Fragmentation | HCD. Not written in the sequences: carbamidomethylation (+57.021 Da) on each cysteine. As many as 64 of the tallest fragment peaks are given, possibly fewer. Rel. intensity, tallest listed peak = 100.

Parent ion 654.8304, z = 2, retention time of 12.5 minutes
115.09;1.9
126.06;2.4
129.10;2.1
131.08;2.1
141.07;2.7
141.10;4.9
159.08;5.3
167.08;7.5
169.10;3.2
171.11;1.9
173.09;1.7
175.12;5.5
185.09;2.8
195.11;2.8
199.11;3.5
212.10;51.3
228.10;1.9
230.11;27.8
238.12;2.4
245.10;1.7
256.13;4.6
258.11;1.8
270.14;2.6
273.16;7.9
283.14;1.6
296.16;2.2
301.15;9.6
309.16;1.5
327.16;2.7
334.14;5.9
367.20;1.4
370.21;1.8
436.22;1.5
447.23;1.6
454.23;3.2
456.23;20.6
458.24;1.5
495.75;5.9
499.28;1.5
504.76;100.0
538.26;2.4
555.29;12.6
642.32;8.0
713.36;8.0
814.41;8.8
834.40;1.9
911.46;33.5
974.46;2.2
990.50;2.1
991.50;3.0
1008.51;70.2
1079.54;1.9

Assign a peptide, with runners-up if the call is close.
{"ASAAPPTASPGPER": "99%"}

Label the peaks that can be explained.
131.08 = a2, 141.07 = b2-H2O, 141.10 = int(AP-CO), 159.08 = b2, 167.08 = int(SP-H2O), 169.10 = int(AP), 171.11 = int(PT-CO), 173.09 = int(TA), 175.12 = y1, 185.09 = int(SP), 195.11 = int(PP), 199.11 = int(PT), 212.10 = b3-H2O, 230.11 = b3, 238.12 = int(ASP-H2O), 256.13 = int(ASP), 270.14 = int(PTA), 273.16 = a4, 283.14 = b4-H2O, 296.16 = int(PPT), 301.15 = b4, 327.16 = int(SAAP), 367.20 = int(APPT), 447.23 = y9-H2O++, 454.23 = int(PPTAS), 456.23 = y9++, 458.24 = y4, 495.75 = y10-H2O++, 504.76 = y10++, 538.26 = y5-NH3, 555.29 = y5, 642.32 = y6, 713.36 = y7, 814.41 = y8, 911.46 = y9, 990.50 = y10-H2O, 1008.51 = y10

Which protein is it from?
Synapsin-2 (SYN2, Q92777), residues 47 to 60.

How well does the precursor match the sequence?
Calculated m/z: 654.8308; error: -0.6 ppm.

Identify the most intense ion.
m/z 504.76 represents y10++, namely the last 10 residues (PPTASPGPER), charge 2+.